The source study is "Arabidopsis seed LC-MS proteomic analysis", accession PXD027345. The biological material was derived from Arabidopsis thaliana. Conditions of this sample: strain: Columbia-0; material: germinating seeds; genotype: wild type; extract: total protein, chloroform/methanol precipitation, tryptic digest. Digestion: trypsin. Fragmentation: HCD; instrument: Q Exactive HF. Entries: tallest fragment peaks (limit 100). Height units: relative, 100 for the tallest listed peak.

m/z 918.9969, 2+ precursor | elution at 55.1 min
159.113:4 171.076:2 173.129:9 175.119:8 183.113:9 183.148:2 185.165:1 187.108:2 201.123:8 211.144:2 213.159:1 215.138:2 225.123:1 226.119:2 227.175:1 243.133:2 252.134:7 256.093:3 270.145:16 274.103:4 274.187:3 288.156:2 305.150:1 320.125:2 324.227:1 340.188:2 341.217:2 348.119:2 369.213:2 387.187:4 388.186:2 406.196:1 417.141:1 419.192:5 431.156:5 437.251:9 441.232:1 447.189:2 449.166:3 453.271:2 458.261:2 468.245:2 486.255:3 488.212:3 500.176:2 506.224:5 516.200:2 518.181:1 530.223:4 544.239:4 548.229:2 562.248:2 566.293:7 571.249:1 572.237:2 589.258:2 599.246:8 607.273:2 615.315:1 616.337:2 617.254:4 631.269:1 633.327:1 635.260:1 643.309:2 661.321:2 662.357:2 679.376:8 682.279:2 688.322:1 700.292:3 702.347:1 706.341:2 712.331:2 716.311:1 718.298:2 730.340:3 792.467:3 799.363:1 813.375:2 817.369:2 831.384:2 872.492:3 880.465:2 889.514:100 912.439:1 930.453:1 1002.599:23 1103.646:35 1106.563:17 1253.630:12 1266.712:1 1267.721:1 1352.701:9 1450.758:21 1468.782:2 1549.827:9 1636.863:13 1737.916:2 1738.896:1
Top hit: VTSVN[-17.0265]SYTLPILEYVR
Reliability: favoured, 75%
Peaks accounted for:
159.113	int SV-28
173.129	a2
175.119	y1
183.113	b2-18
183.148	int LP-28
187.108	int SV
201.123	b2
211.144	int LP
215.138	int TL
225.123	int LE-18
227.175	int IL
243.133	int LE
270.145	b3-18
274.187	y2
288.156	b3
324.227	int LPI
348.119	int N[-17.0265]SY
369.213	b4-18
388.186	int LEY-18
406.196	int LEY
437.251	y3
447.189	int VN[-17.0265]SY
449.166	int N[-17.0265]SYT
453.271	int PILE
566.293	y4
616.337	int PILEY
662.357	y5-17
679.376	y5
792.467	y6
817.369	b8-18
872.492	y7-17
889.514	y7
930.453	b9-18
1002.599	y8
1103.646	y9
1266.712	y10
1267.721	y10 M+1
1450.758	y12
1549.827	y13
1636.863	y14
1737.916	y15